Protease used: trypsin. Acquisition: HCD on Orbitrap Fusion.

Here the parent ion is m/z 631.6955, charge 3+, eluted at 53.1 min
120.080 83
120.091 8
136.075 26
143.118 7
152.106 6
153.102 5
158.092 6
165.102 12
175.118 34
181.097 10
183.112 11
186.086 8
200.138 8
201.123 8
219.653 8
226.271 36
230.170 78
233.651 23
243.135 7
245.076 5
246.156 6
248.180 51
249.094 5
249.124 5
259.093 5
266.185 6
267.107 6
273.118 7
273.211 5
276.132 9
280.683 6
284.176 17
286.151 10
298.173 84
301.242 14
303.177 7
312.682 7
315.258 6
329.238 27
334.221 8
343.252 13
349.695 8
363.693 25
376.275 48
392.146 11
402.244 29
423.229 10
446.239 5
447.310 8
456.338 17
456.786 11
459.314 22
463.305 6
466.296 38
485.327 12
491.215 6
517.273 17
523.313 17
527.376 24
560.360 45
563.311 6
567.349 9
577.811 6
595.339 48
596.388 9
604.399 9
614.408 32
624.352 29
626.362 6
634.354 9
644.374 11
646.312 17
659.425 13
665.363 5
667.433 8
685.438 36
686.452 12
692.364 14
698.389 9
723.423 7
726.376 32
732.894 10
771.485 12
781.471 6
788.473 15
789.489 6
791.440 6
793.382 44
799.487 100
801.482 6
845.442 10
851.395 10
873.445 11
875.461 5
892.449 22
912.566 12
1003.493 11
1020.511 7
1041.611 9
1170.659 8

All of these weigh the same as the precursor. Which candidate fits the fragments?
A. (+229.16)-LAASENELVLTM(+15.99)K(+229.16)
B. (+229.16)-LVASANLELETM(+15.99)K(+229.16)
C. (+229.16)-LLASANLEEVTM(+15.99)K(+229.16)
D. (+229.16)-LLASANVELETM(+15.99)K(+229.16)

Choose C, (+229.16)-LLASANLEEVTM(+15.99)K(+229.16).

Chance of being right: 99%
Peak identities: 376.275 y(1) +K(+229.16) | 523.313 y(2) +M(+15.99) | 624.352 y(3) +T | 312.682 y(3)++ | 723.423 y(4) +V | 343.252 b(1) +(+229.16)-L | 456.338 b(2) +L | 527.376 b(3) +A | 614.408 b(4) +S | 685.438 b(5) +A | 799.487 b(6) +N | 912.566 b(7) +L | 1041.611 b(8) +E | 1170.659 b(9) +E | 459.314 y(2)-CH4SO | 560.360 y(3)-CH4SO | 280.683 y(3)-CH4SO++ | 659.425 y(4)-CH4SO | 788.473 y(5)-CH4SO | 596.388 b(4)-H2O | 667.433 b(5)-H2O | 781.471 b(6)-H2O | 315.258 a(1) | 273.118 internal SAN | 230.170 intact tag